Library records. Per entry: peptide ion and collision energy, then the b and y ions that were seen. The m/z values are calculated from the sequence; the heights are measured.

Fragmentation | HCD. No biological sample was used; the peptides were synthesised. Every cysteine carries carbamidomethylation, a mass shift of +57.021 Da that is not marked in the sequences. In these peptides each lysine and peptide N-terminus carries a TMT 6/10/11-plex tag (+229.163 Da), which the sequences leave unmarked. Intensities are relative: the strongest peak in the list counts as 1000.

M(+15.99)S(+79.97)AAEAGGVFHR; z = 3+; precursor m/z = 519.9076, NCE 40
156.5926=40 "y2++"; 175.1190=830 "y1"; 230.1268=140 "y3++"; 279.6610=60 "y4++"
308.1717=90 "y5++"; 312.1779=330 "y2"; 336.6824=190 "y6++"; 372.2010=50 "y7++"
377.2056=110 "b1"; 459.2463=730 "y3"; 544.2040=80 "b2"; 558.3147=140 "y4"
615.2411=140 "b3"; 615.3362=280 "y5"; 672.3576=1000 "y6"; 686.2782=340 "b4"
743.3947=620 "y7"; 815.3208=190 "b5"; 872.4373=210 "y8"; 943.4744=30 "y9"

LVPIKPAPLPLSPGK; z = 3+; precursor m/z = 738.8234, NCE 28
265.6786=50 "y3++"; 343.2543=160 "b1"; 376.2757=40 "y1"; 414.2631=120 "y6++"
442.3227=400 "b2"; 505.3623=560 "b5++"; 519.3315=40 "y8++"; 530.3500=730 "y3"
553.8887=20 "b6++"; 589.4073=700 "b7++"; 603.3764=40 "y10++"; 617.3820=140 "y4"
637.9337=50 "b8++"; 694.4757=1000 "b9++"; 730.4661=20 "y5"; 782.0054=50 "y11++"
799.5441=170 "b11++"; 827.5188=500 "y6"; 843.0601=700 "b12++"; 887.0738=500 "y13++"
936.6080=140 "y14++"; 1009.7174=30 "b5"; 1037.6556=210 "y8"; 1177.8073=30 "b7"
1205.7455=110 "y10"

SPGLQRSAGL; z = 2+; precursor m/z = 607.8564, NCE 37
132.1019=90 "y1"; 189.1234=180 "y2"; 260.1605=30 "y3"; 317.2022=920 "b1"
347.1925=30 "y4"; 434.7637=310 "b6++"; 449.7589=100 "y9++"; 471.2765=200 "b3"
478.2798=110 "b7++"; 503.2936=70 "y5"; 513.7983=60 "b8++"; 542.3090=130 "b9++"
584.3605=440 "b4"; 631.3522=60 "y6"; 712.4191=220 "b5"; 744.4363=30 "y7"
801.4577=90 "y8"; 898.5105=1000 "y9"

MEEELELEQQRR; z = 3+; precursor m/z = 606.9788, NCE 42
166.1137=30 "y2++"; 175.1190=780 "y1"; 294.1722=270 "y4++"; 331.2201=30 "y2"
358.6935=60 "y5++"; 361.2107=260 "b1"; 415.2356=360 "y6++"; 459.2786=40 "y3"
479.7569=40 "y7++"; 490.2533=440 "b2"; 536.2989=190 "y8++"; 587.3372=50 "y4"
600.8202=80 "y9++"; 619.2959=680 "b3"; 665.3415=90 "y10++"; 716.3798=40 "y5"
729.8628=60 "y11++"; 748.3385=1000 "b4"; 822.9087=70 "b11++"; 829.4639=50 "y6"
861.4225=270 "b5"; 958.5065=20 "y7"; 990.4651=260 "b6"; 1103.5492=30 "b7"
1232.5918=20 "b8"

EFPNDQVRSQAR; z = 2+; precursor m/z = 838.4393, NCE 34
175.1190=261 "y1"; 246.1561=43 "y2"; 359.2128=493 "b1"; 374.2146=29 "y3"
422.7410=130 "y7++"; 461.2467=174 "y4"; 506.2812=391 "b2"; 585.8024=188 "y10++"
608.3196=43 "b8++"; 617.3478=29 "y5"; 659.3365=812 "y11++"; 715.8649=58 "b10++"
716.4162=29 "y6"; 717.3769=72 "b4"; 751.3835=174 "b11++"; 832.4039=1000 "b5"
844.4748=696 "y7"; 960.4624=58 "b6"; 1059.5309=43 "b7"; 1170.5974=101 "y10"
1215.6320=29 "b8"; 1501.7596=58 "b11"

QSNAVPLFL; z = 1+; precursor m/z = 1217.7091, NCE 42
279.1703=40 "y2"; 358.2288=340 "b1"; 445.2608=270 "b2"; 559.3038=1000 "b3"
630.3409=430 "b4"; 729.4092=70 "b5"

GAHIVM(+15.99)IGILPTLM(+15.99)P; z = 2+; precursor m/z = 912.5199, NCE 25
263.1060=310 "y2"; 376.1901=90 "y3"; 484.2834=40 "b7++"; 495.2877=30 "b3"
512.7942=170 "b8++"; 569.3362=410 "b9++"; 574.2905=810 "y5"; 608.3718=70 "b4"
625.8782=580 "b10++"; 687.3746=140 "y6"; 707.4402=80 "b5"; 724.9285=110 "b12++"
781.4705=110 "b13++"; 854.9882=490 "b14++"; 857.4801=30 "y8"; 967.5596=120 "b7"
970.5641=50 "y9"; 1024.5811=50 "b8"; 1137.6652=290 "b9"; 1250.7493=1000 "b10"
1448.8497=30 "b12"; 1561.9337=50 "b13"

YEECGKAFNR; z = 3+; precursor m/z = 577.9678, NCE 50
175.1190=1000 "y1"; 289.1619=174 "y2"; 393.2336=580 "b1"; 436.2303=130 "y3"
461.2770=14 "y6++"; 507.2674=217 "y4"; 522.2761=739 "b2"; 541.2924=14 "y7++"
613.3180=159 "b6++"; 648.8365=14 "b7++"; 651.3187=377 "b3"; 670.3350=14 "y9++"
811.3494=130 "b4"; 868.3708=159 "b5"; 1081.5774=14 "y7"; 1339.6626=14 "y9"

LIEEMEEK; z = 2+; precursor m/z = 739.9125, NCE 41
343.2543=1000 "b1"; 376.2757=360 "y1"; 456.3383=350 "b2"; 505.3183=230 "y2"
585.3809=420 "b3"; 634.3609=150 "y3"; 714.4235=420 "b4"; 765.4014=140 "y4"
845.4640=140 "b5"; 894.4440=90 "y5"; 974.5066=110 "b6"; 1023.4866=100 "y6"
1103.5492=40 "b7"; 1136.5707=70 "y7"

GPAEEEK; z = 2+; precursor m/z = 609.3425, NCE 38
287.1917=920 "b1"; 376.2757=1000 "y1"; 466.2503=230 "y6++"; 505.3183=490 "y2"
584.3242=740 "b4"; 634.3609=700 "y3"; 713.3668=270 "b5"; 763.4035=250 "y4"
834.4406=240 "y5"; 842.4093=470 "b6"; 931.4934=860 "y6"